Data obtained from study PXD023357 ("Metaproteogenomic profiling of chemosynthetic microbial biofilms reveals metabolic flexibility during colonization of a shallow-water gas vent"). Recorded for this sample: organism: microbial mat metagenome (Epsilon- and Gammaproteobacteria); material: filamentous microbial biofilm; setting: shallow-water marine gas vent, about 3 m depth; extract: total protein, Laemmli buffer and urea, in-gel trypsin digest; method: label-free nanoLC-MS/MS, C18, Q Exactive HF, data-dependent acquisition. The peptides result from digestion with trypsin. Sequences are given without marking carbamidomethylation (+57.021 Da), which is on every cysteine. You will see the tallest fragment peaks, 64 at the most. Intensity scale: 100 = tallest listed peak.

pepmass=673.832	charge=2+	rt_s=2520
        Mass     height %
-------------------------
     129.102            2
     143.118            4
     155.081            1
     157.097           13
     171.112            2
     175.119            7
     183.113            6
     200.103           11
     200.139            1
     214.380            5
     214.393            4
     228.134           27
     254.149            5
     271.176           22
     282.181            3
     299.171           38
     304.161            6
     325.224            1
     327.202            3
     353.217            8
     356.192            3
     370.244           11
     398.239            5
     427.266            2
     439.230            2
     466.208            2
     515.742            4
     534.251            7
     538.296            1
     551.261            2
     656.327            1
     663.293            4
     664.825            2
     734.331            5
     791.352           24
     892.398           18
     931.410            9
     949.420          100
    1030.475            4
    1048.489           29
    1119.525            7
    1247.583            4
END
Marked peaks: -
Matches: no peptide assigned
Neutral mass: 1345.649 Da